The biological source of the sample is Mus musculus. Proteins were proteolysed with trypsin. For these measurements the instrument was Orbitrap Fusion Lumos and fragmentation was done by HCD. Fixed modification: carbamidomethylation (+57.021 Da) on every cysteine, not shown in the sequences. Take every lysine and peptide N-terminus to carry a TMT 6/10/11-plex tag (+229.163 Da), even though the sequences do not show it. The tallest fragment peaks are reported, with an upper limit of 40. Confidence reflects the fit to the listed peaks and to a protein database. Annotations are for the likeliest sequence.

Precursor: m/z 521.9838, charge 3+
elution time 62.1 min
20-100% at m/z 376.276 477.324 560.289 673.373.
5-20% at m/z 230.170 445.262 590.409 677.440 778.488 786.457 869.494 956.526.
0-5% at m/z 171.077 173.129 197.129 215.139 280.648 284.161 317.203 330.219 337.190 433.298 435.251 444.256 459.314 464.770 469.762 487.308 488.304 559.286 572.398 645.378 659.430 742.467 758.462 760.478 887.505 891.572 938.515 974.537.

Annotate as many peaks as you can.
376.276	y1
477.324	y2
590.409	y3
677.440	y4
778.488	y5
891.572	y6
317.203	b1
445.262	b2
560.289	b3
673.373	b4
786.457	b5
887.505	b6
974.537	b7
459.314	y2-H2O
572.398	y3-H2O
659.430	y4-H2O
330.219	y4-H2O^2+
760.478	y5-H2O
869.494	b6-H2O
956.526	b7-H2O
645.378	a4
758.462	a5
197.129	int. LT-H2O
215.139	int. LT
230.170	tag ion

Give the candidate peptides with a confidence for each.
SQDLLTSLTK
Reliability: confident, 99%